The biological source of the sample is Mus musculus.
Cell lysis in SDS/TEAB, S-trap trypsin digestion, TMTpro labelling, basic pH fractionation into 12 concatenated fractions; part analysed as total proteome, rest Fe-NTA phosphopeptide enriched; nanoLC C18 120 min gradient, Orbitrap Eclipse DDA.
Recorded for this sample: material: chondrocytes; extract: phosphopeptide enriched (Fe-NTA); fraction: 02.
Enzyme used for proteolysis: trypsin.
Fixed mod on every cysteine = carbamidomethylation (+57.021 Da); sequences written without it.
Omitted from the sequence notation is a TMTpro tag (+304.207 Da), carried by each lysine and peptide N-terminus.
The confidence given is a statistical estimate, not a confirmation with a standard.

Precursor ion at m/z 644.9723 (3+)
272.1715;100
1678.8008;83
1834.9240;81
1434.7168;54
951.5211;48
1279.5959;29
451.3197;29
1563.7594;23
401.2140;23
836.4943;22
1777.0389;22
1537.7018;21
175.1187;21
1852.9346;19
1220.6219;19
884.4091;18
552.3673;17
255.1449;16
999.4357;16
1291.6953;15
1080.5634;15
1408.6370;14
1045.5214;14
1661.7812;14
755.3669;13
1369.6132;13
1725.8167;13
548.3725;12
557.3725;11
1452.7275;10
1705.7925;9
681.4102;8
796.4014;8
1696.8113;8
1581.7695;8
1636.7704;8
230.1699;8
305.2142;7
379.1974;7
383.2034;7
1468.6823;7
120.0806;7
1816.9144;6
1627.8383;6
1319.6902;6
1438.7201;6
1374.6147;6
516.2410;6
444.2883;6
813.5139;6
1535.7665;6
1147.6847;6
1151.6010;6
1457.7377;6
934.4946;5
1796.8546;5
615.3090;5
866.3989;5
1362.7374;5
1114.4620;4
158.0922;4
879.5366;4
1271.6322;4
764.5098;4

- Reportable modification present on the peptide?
  Affirmative: phosphorylation on S8.

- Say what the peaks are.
  - immonium F, 120.0806
- y1-17, 158.0922
- y1, 175.1187
- y2-17, 255.1449
- y2, 272.1715
- intact tag, 305.2142
- y3-18, 383.2034
- y3, 401.2140
- y4, 516.2410
- b2-17, 557.3725
- y5, 615.3090
- y7-98, 755.3669
- b4, 836.4943
- y8-98, 884.4091
- b5-17, 934.4946
- b5, 951.5211
- y9-98, 999.4357
- b6, 1080.5634
- y10-98, 1114.4620
- b7, 1151.6010
- b8-98, 1220.6219
- b9-98, 1319.6902
- y12-98, 1374.6147
- b10-98, 1434.7168
- b11-98, 1563.7594

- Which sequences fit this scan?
  RLFDDEAS(+79.97)VDEPR [99%]

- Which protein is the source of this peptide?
  InaD-like protein (Patj, Q63ZW7), residues 640 to 652.

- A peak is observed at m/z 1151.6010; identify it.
  The peak at m/z 1151.6010 is the ion b7, which here means the first 7 residues (RLFDDEA), charge 1+.

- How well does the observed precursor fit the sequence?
  With a calculated m/z of 644.9723, the error comes to 0.0 ppm.